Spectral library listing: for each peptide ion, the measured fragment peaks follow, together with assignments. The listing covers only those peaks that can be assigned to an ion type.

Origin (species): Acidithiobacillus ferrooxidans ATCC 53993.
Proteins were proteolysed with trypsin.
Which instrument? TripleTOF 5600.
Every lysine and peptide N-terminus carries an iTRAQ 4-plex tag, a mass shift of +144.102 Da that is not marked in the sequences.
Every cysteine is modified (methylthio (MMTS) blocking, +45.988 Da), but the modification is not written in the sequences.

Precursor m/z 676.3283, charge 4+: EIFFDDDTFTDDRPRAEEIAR
[120.081,100] imm F
[145.109,21] tag ion
[175.120,29] y1
[246.156,41] y2
[274.152,68] b1
[359.240,38] y3
[387.236,52] b2
[534.302,46] b3
[617.326,17] y5
[688.370,23] y6
[796.395,30] b5
[911.424,20] b6
[1080.575,21] y9-NH3
[1097.604,23] y9
How sure: very strong, 99%

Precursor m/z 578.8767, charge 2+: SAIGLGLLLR
[145.110,54] tag ion
[175.119,37] y1
[232.143,35] b1
[303.182,45] b2
[388.264,31] a3
[416.256,31] b3
[473.284,43] b4
[571.388,35] y5
[643.391,49] b6
[741.500,95] y7
[756.472,27] b7
[854.586,43] y8
[925.608,51] y9
[1156.752,100] precursor
How sure: very strong, 99%

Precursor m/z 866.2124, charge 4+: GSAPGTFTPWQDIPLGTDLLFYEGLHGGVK
[120.080,17] imm F
[261.168,13] a2
[284.140,44] int(PW)
[289.163,26] b2
[291.216,32] y1
[332.206,30] a3
[342.191,22] b3-H2O
[360.202,100] b3
[387.190,17] int(LGTD)
[412.198,17] int(PWQ)
[430.172,14] int(WQD)
[447.310,23] y3
[484.241,36] int(PLGTD)
[504.325,76] y4
[514.273,29] b5
[527.226,67] int(PWQD)
[597.310,63] b6-H2O
[615.328,32] b6
[641.385,65] y5
[734.399,16] a7
[744.386,21] b7-H2O
[762.396,30] b7
[811.492,38] y7
[845.427,33] b8-H2O
[863.444,46] b8
[940.534,29] y8
[1103.602,45] y9
[1250.671,55] y10
[1363.762,29] y11
[1476.853,14] y12
How sure: very strong, 99%

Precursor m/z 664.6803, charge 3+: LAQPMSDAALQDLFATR
[120.078,18] imm F
[145.109,12] tag ion
[175.116,15] y1
[258.198,15] b1
[329.228,17] b2
[376.186,12] int(DLF)
[429.292,14] a3
[431.156,16] int(PMSD)
[457.288,100] b3
[494.270,16] y4
[607.354,41] y5
[685.386,17] b5
[722.388,35] y6
[833.431,27] y7-NH3
[850.442,56] y7
[887.448,32] b7
[958.474,24] b8
[963.530,33] y8
[1029.521,15] b9
How sure: very strong, 99%

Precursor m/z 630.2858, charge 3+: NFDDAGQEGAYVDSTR
[136.075,21] imm Y
[175.116,16] y1
[363.198,45] y3
[478.229,27] y4
[559.279,20] y5-H2O
[577.284,44] y5
[618.296,11] y12-H2O 2+
[636.277,100] b4
[740.366,16] y6
[764.332,29] b6
[868.420,56] y8
[892.396,26] b7
How sure: very strong, 99%